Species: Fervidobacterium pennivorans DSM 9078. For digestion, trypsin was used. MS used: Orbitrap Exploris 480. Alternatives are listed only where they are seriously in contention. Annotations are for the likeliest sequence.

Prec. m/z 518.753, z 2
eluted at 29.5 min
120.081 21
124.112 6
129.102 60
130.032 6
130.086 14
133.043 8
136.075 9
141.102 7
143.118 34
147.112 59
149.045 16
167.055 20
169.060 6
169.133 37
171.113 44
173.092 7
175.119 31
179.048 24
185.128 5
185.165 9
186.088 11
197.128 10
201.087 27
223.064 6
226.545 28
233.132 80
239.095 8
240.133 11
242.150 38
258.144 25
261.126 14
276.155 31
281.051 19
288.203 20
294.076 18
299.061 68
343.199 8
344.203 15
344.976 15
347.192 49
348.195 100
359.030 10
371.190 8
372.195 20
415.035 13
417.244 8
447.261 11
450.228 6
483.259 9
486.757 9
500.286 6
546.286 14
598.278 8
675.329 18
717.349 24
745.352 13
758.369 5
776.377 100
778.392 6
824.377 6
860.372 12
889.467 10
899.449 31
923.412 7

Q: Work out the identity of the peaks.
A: 175.12 -> y1+; 288.20 -> y2+; 417.24 -> y3+; 546.29 -> y4+; 675.33 -> y5+; 776.38 -> y6+; 889.47 -> y7+; 261.13 -> b2+; 758.37 -> y6-H2O+; 197.13 -> b2-CH4SO+; 233.13 -> a2+; 486.76 -> parent-CH4SO++

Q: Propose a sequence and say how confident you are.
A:
1. M(+15.99)ITEEELR | almost certain

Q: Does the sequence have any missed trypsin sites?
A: None.